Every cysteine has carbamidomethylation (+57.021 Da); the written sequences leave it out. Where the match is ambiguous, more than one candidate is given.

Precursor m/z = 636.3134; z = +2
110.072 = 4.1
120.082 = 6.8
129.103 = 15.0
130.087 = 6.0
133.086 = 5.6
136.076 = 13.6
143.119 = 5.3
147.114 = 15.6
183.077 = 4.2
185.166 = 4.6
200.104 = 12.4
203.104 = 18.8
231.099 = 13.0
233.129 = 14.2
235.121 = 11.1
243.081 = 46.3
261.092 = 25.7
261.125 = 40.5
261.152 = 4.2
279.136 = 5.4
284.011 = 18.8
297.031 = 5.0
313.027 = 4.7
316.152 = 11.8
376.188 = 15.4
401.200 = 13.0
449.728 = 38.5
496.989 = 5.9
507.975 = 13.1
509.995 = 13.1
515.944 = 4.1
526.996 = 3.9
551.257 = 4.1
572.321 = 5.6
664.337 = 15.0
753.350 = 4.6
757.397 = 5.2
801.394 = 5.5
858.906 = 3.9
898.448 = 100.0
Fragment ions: y8 at 898.448 | b2-H2O at 243.081 | y2-NH3 at 261.125 | y8^2 at 449.728 | b2 at 261.092 | y1 at 147.114 | y6 at 664.337 | y1-H2O at 129.103 | y7^2 at 401.200 | internal PH at 235.121 | y1-NH3 at 130.087 | y7 at 801.394 | y5 at 551.257 | H immonium at 110.072
First choice: [Acetyl]-SMIPHLESGMK 99%
Calculated mass: 1270.6050 Da; Matched intensity: 60%; Backbone bonds with an ion: 6 of 10; From protein: Regulator of G-protein signaling 1 (RGS1, Q08116); Protein's organism: Homo sapiens; Observed mass: 1270.612 Da

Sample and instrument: The biological material was derived from Homo sapiens. The proteins were cleaved with trypsin. Fragmentation = HCD.